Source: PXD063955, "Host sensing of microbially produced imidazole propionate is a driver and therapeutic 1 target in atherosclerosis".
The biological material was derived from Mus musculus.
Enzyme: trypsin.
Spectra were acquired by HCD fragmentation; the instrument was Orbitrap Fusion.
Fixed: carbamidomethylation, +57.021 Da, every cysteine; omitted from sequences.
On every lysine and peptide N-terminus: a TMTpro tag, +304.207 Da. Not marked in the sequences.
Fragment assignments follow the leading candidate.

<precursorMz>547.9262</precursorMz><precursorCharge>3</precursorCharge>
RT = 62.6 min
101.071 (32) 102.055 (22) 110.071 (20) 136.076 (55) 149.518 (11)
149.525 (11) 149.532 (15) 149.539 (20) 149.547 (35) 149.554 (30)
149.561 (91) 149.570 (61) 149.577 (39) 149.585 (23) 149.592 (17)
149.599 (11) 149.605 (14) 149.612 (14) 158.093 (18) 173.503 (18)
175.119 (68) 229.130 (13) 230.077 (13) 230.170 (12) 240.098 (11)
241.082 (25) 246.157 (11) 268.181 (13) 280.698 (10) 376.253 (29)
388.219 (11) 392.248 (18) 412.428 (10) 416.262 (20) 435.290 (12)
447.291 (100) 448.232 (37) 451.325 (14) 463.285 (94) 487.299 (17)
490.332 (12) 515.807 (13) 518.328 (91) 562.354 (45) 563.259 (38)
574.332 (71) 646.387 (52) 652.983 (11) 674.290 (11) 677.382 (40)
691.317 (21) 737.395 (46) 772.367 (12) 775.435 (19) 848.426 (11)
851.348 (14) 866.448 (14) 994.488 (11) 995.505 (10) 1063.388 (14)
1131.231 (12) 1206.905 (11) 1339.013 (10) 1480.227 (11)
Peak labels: 175.119 is y1, 448.232 is y3, 563.259 is y4, 691.317 is y5, 851.348 is y6, 392.248 is b1, 463.285 is b2, 562.354 is b3, 677.382 is b4, 158.093 is y1-NH3, 674.290 is y5-NH3, 1063.388 is y8-NH3, 435.290 is a2, 101.071 is imm(Q)
Top candidate: SAVDNCQDSWR
Confidence in the match: 0.99
Modifications: only the fixed ones; Calculated monoisotopic mass: 1640.7538 Da; Matched intensity: 27%; Cleavages seen: 9 of 10; Order taken from the database: S9-W10
Likely interfering peptide: AAAQEQYSAAVAR (3+), giving 246.157 is y2, 416.262 is y4, 447.291 is b2, 487.299 is y5, 518.328 is b3, 574.332 is y6, 646.387 is b4, 737.395 is y7, 775.435 is b5